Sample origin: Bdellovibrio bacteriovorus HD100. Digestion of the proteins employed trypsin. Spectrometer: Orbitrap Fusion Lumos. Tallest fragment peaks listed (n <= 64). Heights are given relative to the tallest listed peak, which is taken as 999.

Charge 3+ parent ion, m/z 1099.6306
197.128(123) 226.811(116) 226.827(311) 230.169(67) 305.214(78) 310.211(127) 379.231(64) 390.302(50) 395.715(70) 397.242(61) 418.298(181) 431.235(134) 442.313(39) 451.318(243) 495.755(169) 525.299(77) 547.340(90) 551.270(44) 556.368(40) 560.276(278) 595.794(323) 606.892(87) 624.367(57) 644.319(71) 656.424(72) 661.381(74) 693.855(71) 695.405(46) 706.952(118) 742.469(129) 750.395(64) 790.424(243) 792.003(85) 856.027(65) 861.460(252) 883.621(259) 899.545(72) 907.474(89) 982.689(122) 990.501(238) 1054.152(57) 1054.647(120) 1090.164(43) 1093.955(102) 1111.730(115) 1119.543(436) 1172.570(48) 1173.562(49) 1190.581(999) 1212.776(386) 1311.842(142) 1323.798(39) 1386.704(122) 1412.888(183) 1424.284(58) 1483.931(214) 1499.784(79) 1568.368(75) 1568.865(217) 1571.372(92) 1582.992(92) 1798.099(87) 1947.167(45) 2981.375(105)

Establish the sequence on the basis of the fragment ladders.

The precursor's neutral mass is 3295.870 Da, given m/z 1099.6306 and charge 3+.

y series, reading in from the C-terminus, initial value water plus a proton (19.018):
y1 451.318: +432.300 = K(+304.21)
y2 883.621: +432.303 = K(+304.21)
y3 982.689: +99.068 = V
y4 1111.730: +129.041 = E
y5 1212.776: +101.046 = T
y6 1311.842: +99.066 = V
y7 1412.888: +101.046 = T
y8 1483.931: +71.043 = A
y9 1582.992: +99.061 = V
y11 1798.099: +215.107 = a gap, perhaps N + T, or Q + S
Step from the final y ion to the whole peptide (MH+): 1498.78 = an unassigned stretch

The b ions, taken from the N-terminus, build up from a proton (1.007):
b1 418.298: +417.291 = L/I with the terminal +304.21
b2 547.340: +129.042 = E
b3 661.381: +114.041 = N
b4 790.424: +129.043 = E
b5 861.460: +71.036 = A
b6 990.501: +129.041 = E
b7 1119.543: +129.042 = E
b8 1190.581: +71.038 = A
b10 1386.704: +196.123 = a gap, perhaps P + V
b11 1499.784: +113.080 = L/I

So far the sequence reads (+304.21)-LENEAEEA<gap 196.123>L<gap 215.107>VATVTEVK(+304.21)K(+304.21), with masses in place of the unread parts. Each L may be isoleucine.

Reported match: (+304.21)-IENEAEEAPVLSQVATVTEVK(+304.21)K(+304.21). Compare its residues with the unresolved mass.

196.123: PV, 196.121 by calculation
215.107: SQ, 215.091 by calculation
Whole peptide: calculated 3295.870 Da, measured 3295.870.

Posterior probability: 99%
Matched peaks: 1190.581 = b8, 1119.543 = b7, 1212.776 = y5, 883.621 = y2, 861.460 = b5, 790.424 = b4, 451.318 = y1, 990.501 = b6, 1483.931 = y8, 1412.888 = y7, 418.298 = b1, 1311.842 = y6, 742.469 = y8++, 310.211 = internal PVL, 197.128 = internal PV, 1386.704 = b10, 982.689 = y3, 1054.647 = y14++ iso1, 706.952 = y7++, 1111.730 = y4, 1093.955 = precursor-NH3+++, 1582.992 = y9, 547.340 = b2, 606.892 = y5++, 1798.099 = y11, 792.003 = y9++, 1499.784 = b11, 305.214 = intact tag, 525.299 = internal PVLSQ, 661.381 = b3, 899.545 = y11++, 656.424 = y6++, 856.027 = y10++, 397.242 = internal PVLS, 1054.152 = y14++, 624.367 = internal PVLSQV, 390.302 = a1, 1173.562 = b8-NH3, 1172.570 = b8-H2O, 556.368 = y4++, 442.313 = y2++